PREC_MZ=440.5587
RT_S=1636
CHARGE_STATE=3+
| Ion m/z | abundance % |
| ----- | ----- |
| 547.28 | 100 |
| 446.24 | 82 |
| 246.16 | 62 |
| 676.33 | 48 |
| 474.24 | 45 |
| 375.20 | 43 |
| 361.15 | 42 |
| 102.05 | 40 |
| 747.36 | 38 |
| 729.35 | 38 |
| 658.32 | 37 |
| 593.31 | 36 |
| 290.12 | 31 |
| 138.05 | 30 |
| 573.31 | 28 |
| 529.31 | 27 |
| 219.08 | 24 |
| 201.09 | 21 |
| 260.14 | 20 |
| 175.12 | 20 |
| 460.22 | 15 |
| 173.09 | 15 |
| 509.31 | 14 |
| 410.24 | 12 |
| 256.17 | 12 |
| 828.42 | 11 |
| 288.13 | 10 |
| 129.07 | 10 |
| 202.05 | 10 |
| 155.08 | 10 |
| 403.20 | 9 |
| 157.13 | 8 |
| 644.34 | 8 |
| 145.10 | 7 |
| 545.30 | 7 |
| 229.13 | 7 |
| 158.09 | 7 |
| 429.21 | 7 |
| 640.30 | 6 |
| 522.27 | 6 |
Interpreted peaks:
102.05 → E immonium
145.10 → int TA-CO
155.08 → b2-CH4SO
158.09 → y1-NH3
173.09 → int TA
175.12 → y1
201.09 → int AE
219.08 → b2
229.13 → y2-NH3
246.16 → y2
256.17 → int AAI
290.12 → b3
361.15 → b4
375.20 → y3
403.20 → int M[Oxidation]AAI
410.24 → b5-CH4SO
429.21 → y4-NH3
446.24 → y4
474.24 → b5
509.31 → b6-CH4SO
547.28 → y5
573.31 → b6
644.34 → b7
658.32 → y6-H2O
676.33 → y6
729.35 → y7-H2O
747.36 → y7
828.42 → y8-H2O
Suggested sequence: AM[Oxidation]AAIVAETAEAR, near certain
Modified residues: oxidation on M2 | Chemical formula: C54H94N16O20S | Monoisotopic mass: 1318.6551 Da | Explained intensity: 81% | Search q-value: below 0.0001 | Protein match: Glutamate synthase [NADH] (SMACR_02431, A0A8S8ZNE8) | Organism: Sordaria macrospora

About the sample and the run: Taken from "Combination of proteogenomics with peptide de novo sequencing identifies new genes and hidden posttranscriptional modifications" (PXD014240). Material from Sordaria macrospora was analysed. Conditions of this sample: strain: R19027 (wild type); genotype: wild type; genome: PRJNA391581; material: mycelium; time: 7 days; medium: BMM liquid medium; method: trypsin digestion, pH 8. Enzyme: trypsin.